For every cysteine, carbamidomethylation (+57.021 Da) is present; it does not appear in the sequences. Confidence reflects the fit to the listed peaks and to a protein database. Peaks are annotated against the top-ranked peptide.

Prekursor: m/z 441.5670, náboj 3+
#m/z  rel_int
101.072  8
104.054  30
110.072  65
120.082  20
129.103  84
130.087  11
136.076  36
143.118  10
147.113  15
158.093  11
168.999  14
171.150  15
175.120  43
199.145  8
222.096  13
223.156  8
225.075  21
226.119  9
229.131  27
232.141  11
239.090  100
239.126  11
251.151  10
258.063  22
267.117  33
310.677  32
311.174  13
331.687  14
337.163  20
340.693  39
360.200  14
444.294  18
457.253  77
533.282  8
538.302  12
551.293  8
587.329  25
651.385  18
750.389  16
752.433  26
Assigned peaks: y1 = 175.120, y2 = 232.141, y3 = 360.200, y4 = 457.253, y4 2+ = 229.131, b3 = 337.163, b5 = 551.293, y1-NH3 = 158.093, b5-H2O = 533.282, Imm-Q = 101.072, Imm-H = 110.072
Candidate: AQHITVTDPQGR
Estimated confidence: 0.99
Elemental formula: C55H91N19O19; Calculated monoisotopic mass: 1321.6739 Da; Mass error: +4.0 ppm; Cleavages seen: 6 of 11; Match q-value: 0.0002; Protein: Transcriptional regulator MraZ (mraZ, Q1Q6B8); Measured neutral mass: 1321.679 Da

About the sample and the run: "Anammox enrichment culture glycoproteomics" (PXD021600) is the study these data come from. Species listed for the study: Candidatus Kuenenia stuttgartensis and Candidatus Brocadia sapporoensis. Recorded for this sample: material: enrichment culture biomass. The proteins had been digested by trypsin. Fragment spectra were generated by HCD and measured on Q Exactive.